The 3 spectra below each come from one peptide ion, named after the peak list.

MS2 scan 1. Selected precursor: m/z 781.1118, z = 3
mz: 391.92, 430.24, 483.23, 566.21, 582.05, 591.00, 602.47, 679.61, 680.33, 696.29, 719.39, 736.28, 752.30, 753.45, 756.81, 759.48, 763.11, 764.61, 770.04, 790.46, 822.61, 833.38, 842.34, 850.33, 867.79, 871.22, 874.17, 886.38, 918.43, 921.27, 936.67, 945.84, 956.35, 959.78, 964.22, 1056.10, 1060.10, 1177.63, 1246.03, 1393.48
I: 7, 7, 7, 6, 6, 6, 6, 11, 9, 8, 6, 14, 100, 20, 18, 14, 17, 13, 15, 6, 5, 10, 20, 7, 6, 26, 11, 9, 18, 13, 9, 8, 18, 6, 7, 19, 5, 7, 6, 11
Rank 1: TGAAEAVGLVLPELAGKLTGM(+15.99)AVR as its M+1 isotope (prob. 0.90)
PTMs: oxidation on M21
Calculated mass: 2339.2883 Da
Matched intensity: 57%
Cleavages seen: 8 of 23
Peak annotations: y7 763.11, y13^2 679.61, y14^2 736.28, y16^2 842.34, y17^2 871.22, y19^2 956.35, y21^2 1056.10, b9 770.04, y8-17 874.17, y16-18^2 833.38, b7-18 582.05, b9-18 752.30, b11-18 964.22, b9-18 13C 753.45

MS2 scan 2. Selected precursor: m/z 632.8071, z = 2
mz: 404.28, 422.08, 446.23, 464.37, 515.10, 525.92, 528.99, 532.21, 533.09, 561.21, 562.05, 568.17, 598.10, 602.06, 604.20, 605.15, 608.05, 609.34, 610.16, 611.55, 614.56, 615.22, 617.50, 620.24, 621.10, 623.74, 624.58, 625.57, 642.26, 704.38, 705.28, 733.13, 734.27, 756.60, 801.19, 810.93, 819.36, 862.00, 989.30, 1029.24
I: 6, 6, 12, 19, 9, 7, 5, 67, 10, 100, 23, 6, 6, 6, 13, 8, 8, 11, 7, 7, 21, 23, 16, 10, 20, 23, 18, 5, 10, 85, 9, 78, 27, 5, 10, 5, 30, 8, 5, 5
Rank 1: FAARN(+0.98)GDQQTR (prob. 0.99)
PTMs: deamidation on N5
Calculated mass: 1263.5956 Da
Precursor mass error: +3.2 ppm
Matched intensity: 64%
Cleavages seen: 5 of 10
Peak annotations: y3 404.28, y4 532.21, y6 704.38, y7 819.36, b4 446.23, b5 561.21, b7 733.13, b9 989.30, prec-18^2 623.74, y4 13C 533.09, b5 13C 562.05, y6 13C 705.28, b7 13C 734.27

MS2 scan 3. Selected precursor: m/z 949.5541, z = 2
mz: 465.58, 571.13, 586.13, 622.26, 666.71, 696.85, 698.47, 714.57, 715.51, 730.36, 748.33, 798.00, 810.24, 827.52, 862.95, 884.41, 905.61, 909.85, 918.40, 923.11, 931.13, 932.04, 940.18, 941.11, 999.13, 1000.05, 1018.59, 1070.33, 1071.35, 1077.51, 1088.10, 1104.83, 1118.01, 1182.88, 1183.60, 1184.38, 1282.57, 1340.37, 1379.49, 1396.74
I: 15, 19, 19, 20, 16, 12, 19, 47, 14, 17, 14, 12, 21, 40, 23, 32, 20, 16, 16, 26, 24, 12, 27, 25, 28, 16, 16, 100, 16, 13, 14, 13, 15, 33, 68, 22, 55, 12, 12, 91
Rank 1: MLVGVNVLADAVKATLGPK as its M+2 isotope (prob. 0.85); MLVGVN(+0.98)VLADAVKATLGPK as its M+1 isotope (prob. 0.15)
Either deamidation, or the instrument picked a heavier isotope.
PTMs: none
Calculated mass: 1895.0914 Da
Matched intensity: 44%
Cleavages seen: 8 of 18
Peak annotations under the best match: y6 586.13, y7 714.57, y9 884.41, y11 1070.33, y12 1183.60, y13 1282.57, y14 1396.74, y15^2 748.33, y7 13C 715.51, y11 13C 1071.35

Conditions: Protease: trypsin. MS/MS on LTQ Orbitrap, fragmentation by CID. The fragment scans are low resolution (about ±0.5 m/z).